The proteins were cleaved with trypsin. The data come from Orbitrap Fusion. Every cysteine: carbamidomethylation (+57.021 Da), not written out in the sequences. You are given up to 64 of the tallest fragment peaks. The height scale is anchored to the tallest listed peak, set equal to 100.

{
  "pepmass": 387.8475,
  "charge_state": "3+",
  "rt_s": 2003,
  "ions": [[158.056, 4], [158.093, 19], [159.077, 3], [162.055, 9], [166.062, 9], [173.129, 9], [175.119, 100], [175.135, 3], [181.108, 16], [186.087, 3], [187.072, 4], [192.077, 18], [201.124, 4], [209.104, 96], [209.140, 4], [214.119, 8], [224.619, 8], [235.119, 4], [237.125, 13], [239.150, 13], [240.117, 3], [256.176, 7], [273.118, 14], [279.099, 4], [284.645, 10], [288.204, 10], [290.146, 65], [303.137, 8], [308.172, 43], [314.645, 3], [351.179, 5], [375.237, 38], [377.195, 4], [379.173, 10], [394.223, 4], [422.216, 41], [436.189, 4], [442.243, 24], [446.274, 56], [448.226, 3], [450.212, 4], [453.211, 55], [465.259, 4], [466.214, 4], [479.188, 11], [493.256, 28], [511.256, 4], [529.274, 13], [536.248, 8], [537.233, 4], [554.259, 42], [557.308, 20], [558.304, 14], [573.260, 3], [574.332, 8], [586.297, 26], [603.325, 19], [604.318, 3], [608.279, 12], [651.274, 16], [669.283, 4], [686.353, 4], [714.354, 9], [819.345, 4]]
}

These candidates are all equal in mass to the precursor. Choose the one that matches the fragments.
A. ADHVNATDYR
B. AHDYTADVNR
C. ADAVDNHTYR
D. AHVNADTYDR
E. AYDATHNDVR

Answer D: AHVNADTYDR.

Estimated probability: 99%
Assignments:
- y1, 175.119
- b2, 209.104
- y2, 290.146
- y3, 453.211
- b3, 308.172
- y4, 554.259
- b4, 422.216
- b5, 493.256
- y1-17, 158.093
- y5-18, 651.274
- a2, 181.108
- y2-17, 273.118
- b6, 608.279
- y4-18, 536.248
- int VN, 214.119
- int HVN, 351.179
- y3-17, 436.189
- int AD, 187.072
- a5, 465.259
- a4, 394.223
- y5, 669.283
- y4-17, 537.233
- int YD, 279.099
- int AD-28, 159.077
- int NA, 186.087